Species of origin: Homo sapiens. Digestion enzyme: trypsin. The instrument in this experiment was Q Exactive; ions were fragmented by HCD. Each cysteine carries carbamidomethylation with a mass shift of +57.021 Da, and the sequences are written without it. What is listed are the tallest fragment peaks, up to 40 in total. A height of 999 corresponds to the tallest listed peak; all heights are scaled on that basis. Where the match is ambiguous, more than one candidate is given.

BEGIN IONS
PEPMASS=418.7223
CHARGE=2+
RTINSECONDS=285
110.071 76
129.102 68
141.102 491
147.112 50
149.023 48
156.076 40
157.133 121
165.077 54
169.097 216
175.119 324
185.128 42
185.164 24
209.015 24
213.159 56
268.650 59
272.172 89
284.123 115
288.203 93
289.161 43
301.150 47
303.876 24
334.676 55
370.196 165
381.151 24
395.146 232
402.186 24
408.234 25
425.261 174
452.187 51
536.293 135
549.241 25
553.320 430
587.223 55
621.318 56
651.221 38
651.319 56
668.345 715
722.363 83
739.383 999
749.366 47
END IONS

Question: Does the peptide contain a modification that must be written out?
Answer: None.

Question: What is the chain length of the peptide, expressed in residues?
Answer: Its length is 7 residues.

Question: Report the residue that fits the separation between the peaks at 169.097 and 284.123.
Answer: The two peaks differ by 115.026; this matches aspartate (D), residue mass 115.027.

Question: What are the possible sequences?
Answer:
1. PADQHLR: 99%

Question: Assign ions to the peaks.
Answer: 110.071 (H immonium), 141.102 (a2), 169.097 (b2), 175.119 (y1), 268.650 (y4-NH3++), 284.123 (b3), 288.203 (y2), 334.676 (y5++), 370.196 (y6++), 381.151 (int(DQH)), 408.234 (y3-NH3), 425.261 (y3), 452.187 (int(ADQH)), 536.293 (y4-NH3), 549.241 (b5), 553.320 (y4), 651.319 (y5-NH3), 668.345 (y5), 722.363 (y6-NH3), 739.383 (y6)

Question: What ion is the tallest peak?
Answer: The annotation at m/z 739.383 is y6, which stands for the last 6 residues (ADQHLR), charge 1+.

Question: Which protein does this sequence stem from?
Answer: COX assembly mitochondrial protein homolog (CMC1, Q7Z7K0), residues 5 to 11.

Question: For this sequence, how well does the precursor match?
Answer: Error 0.0 ppm vs. calculated m/z 418.7223.

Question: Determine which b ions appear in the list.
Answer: b2, b3 and b5.